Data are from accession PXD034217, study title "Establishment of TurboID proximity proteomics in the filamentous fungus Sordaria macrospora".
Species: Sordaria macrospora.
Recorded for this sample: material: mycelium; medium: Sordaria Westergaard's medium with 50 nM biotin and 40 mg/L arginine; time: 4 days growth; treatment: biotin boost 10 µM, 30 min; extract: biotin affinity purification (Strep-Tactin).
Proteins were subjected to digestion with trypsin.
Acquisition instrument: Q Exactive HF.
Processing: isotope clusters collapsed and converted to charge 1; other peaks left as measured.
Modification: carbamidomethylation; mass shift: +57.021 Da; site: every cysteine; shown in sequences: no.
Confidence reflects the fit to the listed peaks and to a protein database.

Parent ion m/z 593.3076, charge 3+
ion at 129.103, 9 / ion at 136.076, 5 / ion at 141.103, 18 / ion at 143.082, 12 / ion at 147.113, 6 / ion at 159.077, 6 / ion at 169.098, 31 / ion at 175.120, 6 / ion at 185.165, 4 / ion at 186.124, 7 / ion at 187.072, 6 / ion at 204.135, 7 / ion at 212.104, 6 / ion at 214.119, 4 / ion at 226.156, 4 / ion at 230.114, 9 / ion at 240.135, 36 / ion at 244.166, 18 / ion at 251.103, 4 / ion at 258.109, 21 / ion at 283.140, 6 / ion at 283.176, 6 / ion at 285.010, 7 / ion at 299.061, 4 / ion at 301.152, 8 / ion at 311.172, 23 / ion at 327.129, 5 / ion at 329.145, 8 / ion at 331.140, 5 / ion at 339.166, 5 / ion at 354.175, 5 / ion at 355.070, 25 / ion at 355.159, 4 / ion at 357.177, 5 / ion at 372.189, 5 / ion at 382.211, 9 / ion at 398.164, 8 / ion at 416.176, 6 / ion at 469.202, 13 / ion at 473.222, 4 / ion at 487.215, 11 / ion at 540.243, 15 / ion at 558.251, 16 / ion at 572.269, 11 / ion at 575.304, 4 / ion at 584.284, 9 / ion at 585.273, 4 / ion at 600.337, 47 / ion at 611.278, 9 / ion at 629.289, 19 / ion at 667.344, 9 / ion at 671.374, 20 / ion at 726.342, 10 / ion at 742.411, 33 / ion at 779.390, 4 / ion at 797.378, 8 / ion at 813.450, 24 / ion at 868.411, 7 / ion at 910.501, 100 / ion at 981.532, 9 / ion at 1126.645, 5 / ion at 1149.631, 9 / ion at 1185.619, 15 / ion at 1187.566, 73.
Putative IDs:
* AADASAAAPAAPAAAPTSAPK: almost certain
Chemical formula: C76H124N22O27 | Mass error: +0.2 ppm | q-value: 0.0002 | Organism: Sordaria macrospora | Precursor neutral mass: 1776.901 Da
Fragment annotation:
y1-18 129.103
int AP-28 141.103
b2 143.082
y1 147.113
int AS 159.077
int AP 169.098
int AD 187.072
int AAA 214.119
y2-18 226.156
a3 230.114
int AAP 240.135
y2 244.166
b3 258.109
a4 301.152
int AAAP 311.172
b4 329.145
int APTS 357.177
b5-18 398.164
b5 416.176
b6-18 469.202
b6 487.215
b7-18 540.243
b7 558.251
y6 600.337
b8-18 611.278
b8 629.289
y7 671.374
b9 726.342
y8 742.411
b10 797.378
y9 813.450
b11 868.411
y10 910.501
y11 981.532
y13 1149.631